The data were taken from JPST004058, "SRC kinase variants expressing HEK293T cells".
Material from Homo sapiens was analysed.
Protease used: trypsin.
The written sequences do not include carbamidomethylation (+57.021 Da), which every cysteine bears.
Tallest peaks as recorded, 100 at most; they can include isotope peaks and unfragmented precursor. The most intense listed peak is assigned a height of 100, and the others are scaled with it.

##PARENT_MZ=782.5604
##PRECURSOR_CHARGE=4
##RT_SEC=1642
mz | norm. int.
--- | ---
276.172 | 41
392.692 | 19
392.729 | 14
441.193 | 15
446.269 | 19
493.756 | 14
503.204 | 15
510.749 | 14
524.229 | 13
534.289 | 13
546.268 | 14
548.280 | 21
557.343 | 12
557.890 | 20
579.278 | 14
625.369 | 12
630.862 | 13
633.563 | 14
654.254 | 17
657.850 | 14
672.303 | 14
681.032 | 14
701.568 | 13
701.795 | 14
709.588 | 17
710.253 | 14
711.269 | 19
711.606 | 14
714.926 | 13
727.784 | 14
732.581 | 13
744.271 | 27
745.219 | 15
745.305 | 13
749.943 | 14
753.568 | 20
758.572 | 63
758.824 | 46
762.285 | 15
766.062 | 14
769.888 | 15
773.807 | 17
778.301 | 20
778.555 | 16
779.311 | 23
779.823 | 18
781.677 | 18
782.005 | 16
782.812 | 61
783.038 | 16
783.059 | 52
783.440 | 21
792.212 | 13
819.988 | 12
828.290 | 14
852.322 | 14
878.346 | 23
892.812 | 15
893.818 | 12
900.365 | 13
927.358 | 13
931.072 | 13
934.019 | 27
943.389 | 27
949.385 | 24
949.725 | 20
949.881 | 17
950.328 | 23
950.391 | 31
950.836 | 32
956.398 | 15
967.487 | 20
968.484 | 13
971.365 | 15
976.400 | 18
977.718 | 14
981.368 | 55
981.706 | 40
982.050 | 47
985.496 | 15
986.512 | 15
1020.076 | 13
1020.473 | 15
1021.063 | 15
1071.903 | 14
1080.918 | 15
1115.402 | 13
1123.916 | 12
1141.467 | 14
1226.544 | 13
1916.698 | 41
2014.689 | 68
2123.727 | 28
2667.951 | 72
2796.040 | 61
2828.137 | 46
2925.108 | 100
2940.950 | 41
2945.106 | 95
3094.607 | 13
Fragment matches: 2925.11 -> y24-H2O+ | 2667.95 -> y22+ | 2014.69 -> y16+ | 2796.04 -> y23+ | 1916.70 -> y16-H3PO4+ | 950.84 -> y15++ isotope | 950.33 -> y15++ | 779.31 -> y13-H3PO4++ | 548.28 -> b10-H2O++ | 967.49 -> b9-H2O+ | 778.30 -> parent-NH3++++ | 778.56 -> parent-NH3++++ isotope | 892.81 -> y14++ | 985.50 -> b9+ | 546.27 -> y9++ | 672.30 -> b12++ | 510.75 -> y8++ | 828.29 -> y13++ | 968.48 -> b9-H2O+ isotope | 714.93 -> y17+++ | 1115.40 -> y18++ | 557.34 -> b5+ | 1123.92 -> y19-H3PO4++
Best hit: ALFKPPEDSQDDES(+79.97)DS(+79.97)DAEEEQTTKR - strong
Modified residues: phosphorylation on S14 and phosphorylation on S16; Formula: C121H189N33O60P2; Error: -3.3 ppm; Backbone bonds with an ion: 11 of 25; Organism: Homo sapiens; Order taken from the database: A1-F3, P6-D8, S14-D17, E19-R26